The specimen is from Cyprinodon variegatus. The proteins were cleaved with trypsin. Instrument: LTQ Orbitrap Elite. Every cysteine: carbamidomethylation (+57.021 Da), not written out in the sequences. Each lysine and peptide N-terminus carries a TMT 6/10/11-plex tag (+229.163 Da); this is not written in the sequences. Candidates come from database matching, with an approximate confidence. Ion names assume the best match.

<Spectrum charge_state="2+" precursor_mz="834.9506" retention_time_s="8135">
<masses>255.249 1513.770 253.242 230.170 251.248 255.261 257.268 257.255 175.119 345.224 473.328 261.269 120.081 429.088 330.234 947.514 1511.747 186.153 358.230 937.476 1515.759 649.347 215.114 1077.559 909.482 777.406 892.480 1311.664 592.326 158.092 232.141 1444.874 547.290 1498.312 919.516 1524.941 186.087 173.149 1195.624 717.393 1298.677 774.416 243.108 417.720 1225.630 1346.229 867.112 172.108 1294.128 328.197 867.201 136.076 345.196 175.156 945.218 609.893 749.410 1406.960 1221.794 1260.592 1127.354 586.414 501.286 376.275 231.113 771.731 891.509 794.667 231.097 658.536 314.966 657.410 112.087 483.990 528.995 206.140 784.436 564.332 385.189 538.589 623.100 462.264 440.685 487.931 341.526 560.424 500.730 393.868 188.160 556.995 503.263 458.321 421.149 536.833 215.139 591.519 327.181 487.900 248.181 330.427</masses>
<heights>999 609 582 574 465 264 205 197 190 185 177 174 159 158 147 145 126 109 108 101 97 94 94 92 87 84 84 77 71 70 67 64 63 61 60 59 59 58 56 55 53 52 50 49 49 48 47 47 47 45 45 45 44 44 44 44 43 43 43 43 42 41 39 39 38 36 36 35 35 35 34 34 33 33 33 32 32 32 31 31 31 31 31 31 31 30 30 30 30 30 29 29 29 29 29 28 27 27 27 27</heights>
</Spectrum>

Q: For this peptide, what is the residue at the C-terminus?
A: Arginine, R.

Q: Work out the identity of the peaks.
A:
mz,ion
175.119,y1 +R
232.141,y2 +G
345.224,y3 +I
892.480,y8
1077.559,y10 +GQ
1311.664,y12 +SF
358.230,b1 +Q
592.326,b3 +SF
649.347,b4 +G
777.406,b5 +Q
947.514,b7 +GL
1195.624,b9 +FT
158.092,y1-NH3
215.114,y2-NH3
328.197,y3-NH3
330.234,a1
564.332,a3
749.410,a5
919.516,a7
112.087,imm. R-NH3
120.081,imm. F
230.170,intact tag

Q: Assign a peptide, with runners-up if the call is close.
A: QSFGQGLFTEIGR - secure
Apparently also in the isolation window: DTTLGGYFIPK/2 at m/z 835.48, with y1 376.275, y2 473.328, b3 547.290, y3 586.414, b5 717.393, b6 774.416, b7 937.476